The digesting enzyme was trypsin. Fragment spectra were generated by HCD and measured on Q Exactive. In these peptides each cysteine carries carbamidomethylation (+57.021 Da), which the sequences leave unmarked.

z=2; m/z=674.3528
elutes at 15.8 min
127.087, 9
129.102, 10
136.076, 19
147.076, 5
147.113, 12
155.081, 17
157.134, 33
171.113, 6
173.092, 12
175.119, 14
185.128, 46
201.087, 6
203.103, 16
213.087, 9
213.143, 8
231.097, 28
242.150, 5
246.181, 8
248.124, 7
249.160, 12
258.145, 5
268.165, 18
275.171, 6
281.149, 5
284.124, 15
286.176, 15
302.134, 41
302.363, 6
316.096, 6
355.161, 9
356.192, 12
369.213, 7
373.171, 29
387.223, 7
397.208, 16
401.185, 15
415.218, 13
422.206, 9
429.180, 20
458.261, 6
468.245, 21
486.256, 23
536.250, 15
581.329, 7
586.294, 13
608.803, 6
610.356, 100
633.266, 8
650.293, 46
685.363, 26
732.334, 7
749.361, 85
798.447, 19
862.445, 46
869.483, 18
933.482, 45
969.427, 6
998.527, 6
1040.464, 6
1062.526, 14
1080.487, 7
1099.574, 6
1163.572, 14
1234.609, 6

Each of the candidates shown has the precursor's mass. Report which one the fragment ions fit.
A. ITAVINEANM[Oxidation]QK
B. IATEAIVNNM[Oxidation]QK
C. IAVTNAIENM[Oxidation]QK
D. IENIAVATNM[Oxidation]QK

Answer B: IATEAIVNNM[Oxidation]QK. Count the b and y ions that match: 7 for A, 15 for B, 7 for C and 5 for D.

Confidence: 99%
Annotation: 129.102 [y1-H2O], 147.113 [y1], 155.081 [int AT-H2O], 157.134 [a2], 173.092 [int AT], 185.128 [b2], 201.087 [int EA], 203.103 [int TE-CO], 213.087 [int TE-H2O], 231.097 [int TE], 258.145 [y2-NH3], 268.165 [b3-H2O], 275.171 [y2], 284.124 [int ATE-H2O], 286.176 [b3], 302.134 [int ATE], 373.171 [int ATEA], 387.223 [a4], 397.208 [b4-H2O], 415.218 [b4], 422.206 [y3], 458.261 [a5], 468.245 [b5-H2O], 486.256 [b5], 536.250 [y4], 581.329 [b6-H2O], 586.294 [y5-CH4SO], 608.803 [y11-H2O++], 633.266 [y5-NH3], 650.293 [y5], 685.363 [y6-CH4SO], 732.334 [y6-NH3], 749.361 [y6], 798.447 [y7-CH4SO], 862.445 [y7], 869.483 [y8-CH4SO], 933.482 [y8], 998.527 [y9-CH4SO], 1062.526 [y9], 1099.574 [y10-CH4SO], 1163.572 [y10], 1234.609 [y11]